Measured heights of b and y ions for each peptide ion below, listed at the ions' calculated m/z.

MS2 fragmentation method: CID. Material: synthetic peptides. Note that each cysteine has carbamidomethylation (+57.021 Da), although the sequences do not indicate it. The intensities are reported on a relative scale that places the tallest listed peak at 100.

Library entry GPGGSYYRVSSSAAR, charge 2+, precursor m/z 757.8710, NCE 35
269.124 5 "b4"
317.193 11 "y3"
356.156 5 "b5"
404.225 16 "y4"
491.257 26 "y5"
498.765 11 "y9(2+)"
519.220 11 "b6"
578.289 74 "y6"
580.296 32 "y10(2+)"
623.812 11 "y11(2+)"
652.323 21 "y12(2+)"
670.815 5 "b14(2+)"
677.358 89 "y7"
680.834 47 "y13(2+)"
682.283 11 "b7"
729.360 26 "y14(2+)"
838.384 37 "b8"
937.453 21 "b9"
996.522 5 "y9"
1024.485 16 "b10"
1111.517 16 "b11"
1198.549 16 "b12"
1269.586 32 "b13"
1340.623 100 "b14"

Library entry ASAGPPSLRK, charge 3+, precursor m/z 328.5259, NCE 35
159.076 14 "b2"
349.221 2 "y6(2+)"
377.732 21 "y7(2+)"
413.251 100 "y8(2+)"
419.233 4 "b9(2+)"
456.767 31 "y9(2+)"

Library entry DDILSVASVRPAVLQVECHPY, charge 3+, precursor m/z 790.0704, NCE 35
279.134 3 "y2"
344.145 9 "b3"
416.193 2 "y3"
457.229 4 "b4"
466.700 2 "y7(2+)"
523.242 2 "y8(2+)"
528.788 4 "b10(2+)"
544.261 4 "b5"
572.776 2 "y9(2+)"
576.224 4 "y4"
577.314 2 "b11(2+)"
608.295 1 "y10(2+)"
612.833 2 "b12(2+)"
643.330 8 "b6"
656.821 9 "y11(2+)"
662.367 5 "b13(2+)"
705.266 17 "y5"
714.367 5 "b7"
718.909 5 "b14(2+)"
734.872 30 "y12(2+)"
804.334 7 "y6"
827.922 49 "y14(2+)"
832.473 5 "b16(2+)"
863.441 100 "y15(2+)"
896.994 1 "b17(2+)"
900.467 2 "b9"
912.975 40 "y16(2+)"
932.393 4 "y7"
956.491 62 "y17(2+)"
977.009 1 "b18(2+)"
1013.033 8 "y18(2+)"
1045.477 7 "y8"
1056.568 5 "b10"
1224.658 1 "b12"
1312.635 6 "y11"
1323.727 2 "b13"

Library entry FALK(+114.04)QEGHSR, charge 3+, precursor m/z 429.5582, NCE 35
175.119 1 "y1"
200.109 2 "y3(2+)"
219.113 20 "b2"
228.619 5 "y4(2+)"
262.151 4 "y2"
293.141 2 "y5(2+)"
332.197 2 "b3"
351.700 1 "b5(2+)"
357.170 25 "y6(2+)"
399.210 6 "y3"
456.231 7 "y4"
478.239 35 "y7(2+)"
513.262 4 "b8(2+)"
534.781 100 "y8(2+)"
570.299 46 "y9(2+)"
574.335 2 "b4"
585.274 5 "y5"
713.333 4 "y6"
831.436 1 "b6"

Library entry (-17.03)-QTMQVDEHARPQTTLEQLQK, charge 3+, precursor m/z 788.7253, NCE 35
344.127 10 "b3"
388.255 3 "y3"
430.248 1 "y7(2+)"
472.186 16 "b4"
476.695 2 "b8(2+)"
480.772 1 "y8(2+)"
512.214 2 "b9(2+)"
516.314 5 "y4"
571.254 14 "b5"
590.264 19 "b10(2+)"
593.327 8 "y10(2+)"
638.791 4 "b11(2+)"
645.357 4 "y5"
671.378 24 "y11(2+)"
686.281 4 "b6"
702.820 7 "b12(2+)"
706.896 40 "y12(2+)"
753.344 9 "b13(2+)"
758.441 9 "y6"
775.426 29 "y13(2+)"
803.868 3 "b14(2+)"
815.324 2 "b7"
839.947 31 "y14(2+)"
859.488 4 "y7"
860.410 8 "b15(2+)"
897.461 100 "y15(2+)"
924.931 13 "b16(2+)"
946.995 50 "y16(2+)"
952.383 11 "b8"
960.536 5 "y8"
988.960 17 "b17(2+)"
1011.024 6 "y17(2+)"
1023.420 11 "b9"
1045.502 14 "b18(2+)"
1076.544 2 "y18(2+)"
1088.595 1 "y9"
1109.531 14 "b19(2+)"
1179.521 8 "b10"
1185.647 11 "y10"
1276.574 1 "b11"
1404.632 1 "b12"

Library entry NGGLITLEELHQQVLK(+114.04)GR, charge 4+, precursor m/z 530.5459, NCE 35
172.072 3 "b2"
229.093 9 "b3"
232.140 3 "y2"
294.185 4 "y4(2+)"
314.854 1 "y7(3+)"
342.177 11 "b4"
343.719 3 "y5(2+)"
360.540 1 "y8(3+)"
398.235 2 "y9(3+)"
407.748 1 "y6(2+)"
441.249 4 "y10(3+)"
455.261 10 "b5"
471.778 2 "y7(2+)"
474.278 16 "y3"
484.264 9 "y11(3+)"
521.958 74 "y12(3+)"
540.307 6 "y8(2+)"
555.641 26 "y13(3+)"
556.309 39 "b6"
587.362 21 "y4"
589.314 2 "b11(2+)"
593.336 100 "y14(3+)"
596.849 13 "y9(2+)"
630.014 2 "b16(3+)"
631.030 7 "y15(3+)"
650.037 31 "y16(3+)"
653.344 12 "b12(2+)"
661.370 18 "y10(2+)"
669.393 25 "b7"
686.431 4 "y5"
717.373 13 "b13(2+)"
725.892 38 "y11(2+)"
766.907 3 "b14(2+)"
782.434 8 "y12(2+)"
798.436 2 "b8"
814.489 1 "y6"
832.958 15 "y13(2+)"

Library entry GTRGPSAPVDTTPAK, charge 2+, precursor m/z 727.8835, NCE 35
218.150 2 "y2"
315.203 58 "y3"
372.199 3 "b4"
416.250 7 "y4"
469.252 1 "b5"
517.298 44 "y5"
520.262 1 "b11(2+)"
556.284 3 "b6"
570.798 2 "y12(2+)"
619.312 2 "b13(2+)"
627.321 20 "b7"
632.325 8 "y6"
648.849 3 "y13(2+)"
654.831 2 "b14(2+)"
699.373 4 "y14(2+)"
823.442 12 "b9"
828.446 20 "y8"
899.483 4 "y9"
938.469 100 "b10"
1039.517 9 "b11"
1083.568 4 "y11"
1140.589 70 "y12"
1308.654 9 "b14"

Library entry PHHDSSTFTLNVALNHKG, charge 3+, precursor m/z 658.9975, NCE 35
228.122 2 "y4(2+)"
235.119 14 "b2"
320.182 2 "y6(2+)"
341.193 5 "y3"
369.716 2 "y7(2+)"
372.178 5 "b3"
426.738 3 "y8(2+)"
455.236 12 "y4"
483.280 6 "y9(2+)"
487.205 11 "b4"
505.720 12 "b9(2+)"
533.804 3 "y10(2+)"
562.262 12 "b10(2+)"
568.320 11 "y5"
574.237 3 "b5"
607.338 11 "y11(2+)"
619.283 32 "b11(2+)"
639.357 24 "y6"
668.818 8 "b12(2+)"
701.378 5 "y13(2+)"
704.336 11 "b13(2+)"
738.426 9 "y7"
744.894 8 "y14(2+)"
760.878 8 "b14(2+)"
762.317 6 "b7"
802.407 24 "y15(2+)"
817.900 3 "b15(2+)"
852.469 15 "y8"
870.937 100 "y16(2+)"
886.429 9 "b16(2+)"
909.385 3 "b8"
939.466 3 "y17(2+)"
965.553 5 "y9"
1010.433 3 "b9"
1066.600 2 "y10"

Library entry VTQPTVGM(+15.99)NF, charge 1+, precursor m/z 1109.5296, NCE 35
484.186 3 "y4"
583.254 6 "y5"
626.351 17 "b6"
683.372 2 "b7"
781.355 100 "y7"
830.408 8 "b8"
909.413 14 "y8"
944.451 9 "b9"
1010.461 2 "y9"

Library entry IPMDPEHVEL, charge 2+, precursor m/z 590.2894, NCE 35
211.144 3 "b2"
261.145 2 "y2"
342.185 1 "b3"
360.213 3 "y3"
410.687 12 "b7(2+)"
457.212 17 "b4"
460.221 10 "b8(2+)"
485.221 2 "y8(2+)"
497.272 3 "y4"
524.742 66 "b9(2+)"
533.747 100 "y9(2+)"
683.307 3 "b6"
723.367 23 "y6"
820.366 11 "b7"
838.394 10 "y7"
919.434 15 "b8"
969.435 11 "y8"
1048.477 2 "b9"
1066.487 6 "y9"